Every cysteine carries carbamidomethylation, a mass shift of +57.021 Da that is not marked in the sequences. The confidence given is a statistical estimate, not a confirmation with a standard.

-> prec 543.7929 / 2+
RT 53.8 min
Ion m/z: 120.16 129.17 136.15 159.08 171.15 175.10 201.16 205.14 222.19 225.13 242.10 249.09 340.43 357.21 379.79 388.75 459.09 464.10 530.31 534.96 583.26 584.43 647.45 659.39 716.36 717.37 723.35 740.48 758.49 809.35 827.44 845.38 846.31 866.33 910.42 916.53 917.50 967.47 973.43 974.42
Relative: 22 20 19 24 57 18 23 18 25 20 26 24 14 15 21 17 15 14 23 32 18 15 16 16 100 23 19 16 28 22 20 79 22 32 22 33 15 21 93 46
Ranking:
1. LGAEGEELIR (prob. 99%)
PTMs: none
Molecular formula: C46H79N13O17
Theoretical neutral mass: 1085.5717 Da
Explained intensity: 57%
Cleavages seen: 7 of 9
Organism: Danio rerio
Neutral mass: 1085.571 Da
Order not fixed by the main ion series: E7-I9
Annotated peaks: b2 (171.15) | y1 (175.10) | b3-NH3 (225.13) | b3 (242.10) | y4 (530.31) | precursor-H2O²⁺ (534.96) | y5 (659.39) | y6 (716.36) | y6+i (717.37) | y7-H2O (827.44) | y7 (845.38) | y7+i (846.31) | y8 (916.53) | y8+i (917.50) | y9 (973.43) | y9+i (974.42)

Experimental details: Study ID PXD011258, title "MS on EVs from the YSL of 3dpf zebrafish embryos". The sample was sourced from Danio rerio. Recorded for this sample: material: extracellular vesicles. Enzyme used for proteolysis: trypsin. The spectra come from LTQ Orbitrap, and fragmentation was by HCD. Low-resolution MS/MS; allow 0.5 m/z on fragment masses.